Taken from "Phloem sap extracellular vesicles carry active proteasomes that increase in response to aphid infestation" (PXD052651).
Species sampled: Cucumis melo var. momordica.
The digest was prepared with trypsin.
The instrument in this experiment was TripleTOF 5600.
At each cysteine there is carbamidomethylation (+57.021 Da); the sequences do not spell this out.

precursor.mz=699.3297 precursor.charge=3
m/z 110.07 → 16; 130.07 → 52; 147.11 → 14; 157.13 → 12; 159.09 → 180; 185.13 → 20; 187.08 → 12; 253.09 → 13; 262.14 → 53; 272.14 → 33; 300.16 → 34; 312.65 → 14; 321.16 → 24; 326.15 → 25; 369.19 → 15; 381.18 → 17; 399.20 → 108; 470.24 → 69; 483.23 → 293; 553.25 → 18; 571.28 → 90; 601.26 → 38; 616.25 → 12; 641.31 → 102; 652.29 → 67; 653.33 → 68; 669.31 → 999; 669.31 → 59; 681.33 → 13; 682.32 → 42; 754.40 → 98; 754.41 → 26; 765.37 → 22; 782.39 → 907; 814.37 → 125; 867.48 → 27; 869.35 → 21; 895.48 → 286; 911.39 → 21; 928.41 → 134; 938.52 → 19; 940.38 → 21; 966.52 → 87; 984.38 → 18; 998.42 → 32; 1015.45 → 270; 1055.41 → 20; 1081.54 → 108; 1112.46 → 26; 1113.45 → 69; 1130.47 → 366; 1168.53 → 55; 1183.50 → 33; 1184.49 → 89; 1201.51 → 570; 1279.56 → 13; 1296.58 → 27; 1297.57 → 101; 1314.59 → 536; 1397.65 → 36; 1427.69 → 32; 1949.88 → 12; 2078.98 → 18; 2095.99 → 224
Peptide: RDPNWILADSNDQTAHDK, very high
Modifications: none
Monoisotopic mass: 2094.9719 Da
Precursor error: -2.2 ppm
Observed mass: 2094.967 Da
Labelled peaks: 147.11 y(1), 262.14 y(2), 399.20 y(3), 470.24 y(4), 571.28 y(5), 814.37 y(7), 928.41 y(8), 1015.45 y(9), 1130.47 y(10), 1201.51 y(11), 601.26 y(11)²⁺, 1314.59 y(12), 1427.69 y(13), 272.14 b(2), 369.19 b(3), 483.23 b(4), 669.31 b(5), 782.39 b(6), 895.48 b(7), 966.52 b(8), 1081.54 b(9), 1397.65 b(12), 1949.88 b(17), 681.33 y(6)-H2O, 682.32 y(6)-NH3, 911.39 y(8)-NH3, 998.42 y(9)-NH3, 1112.46 y(10)-H2O, 1113.45 y(10)-NH3, 1183.50 y(11)-H2O, 1184.49 y(11)-NH3, 1296.58 y(12)-H2O, 1297.57 y(12)-NH3, 652.29 b(5)-NH3, 326.15 b(5)-H2O²⁺, 765.37 b(6)-NH3, 641.31 a(5), 754.40 a(6), 867.48 a(7), 938.52 a(8), 2095.99 parent, 157.13 int(LA-CO), 185.13 int(LA), 253.09 int(HD), 110.07 immonium H, 159.09 immonium W